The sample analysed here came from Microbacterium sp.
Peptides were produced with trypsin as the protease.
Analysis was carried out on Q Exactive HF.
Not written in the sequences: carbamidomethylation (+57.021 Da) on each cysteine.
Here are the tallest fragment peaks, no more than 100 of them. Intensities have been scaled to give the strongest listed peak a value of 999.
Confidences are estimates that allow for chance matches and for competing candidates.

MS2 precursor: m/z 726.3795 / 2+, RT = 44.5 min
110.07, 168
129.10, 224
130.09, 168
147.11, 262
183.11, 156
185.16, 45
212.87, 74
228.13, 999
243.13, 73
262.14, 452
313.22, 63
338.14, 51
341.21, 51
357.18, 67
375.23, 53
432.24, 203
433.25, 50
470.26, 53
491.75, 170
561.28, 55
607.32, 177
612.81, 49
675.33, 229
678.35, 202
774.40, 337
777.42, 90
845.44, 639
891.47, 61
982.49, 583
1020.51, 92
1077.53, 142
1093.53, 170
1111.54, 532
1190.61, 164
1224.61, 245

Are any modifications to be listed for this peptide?
None.

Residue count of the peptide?
It contains 14 residues.

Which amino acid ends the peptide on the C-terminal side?
K, that is, lysine.

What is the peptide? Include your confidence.
GAVIEHAVNEGLDK
Estimated confidence: 99%

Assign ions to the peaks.
110.07: imm(H)
129.10: y1-H2O+
130.09: y1-NH3+
147.11: y1+
228.13: b3+
243.13: internal IE
262.14: y2+
313.22: a4+
338.14: internal EHA
341.21: b4+
375.23: y3+
432.24: y4+
470.26: b5+
491.75: y9++
561.28: y5+
607.32: b6+
612.81: y11++
675.33: y6+
678.35: b7+
774.40: y7+
777.42: b8+
845.44: y8+
891.47: b9+
982.49: y9+
1020.51: b10+
1077.53: b11+
1093.53: y10-H2O+
1111.54: y10+
1190.61: b12+
1224.61: y11+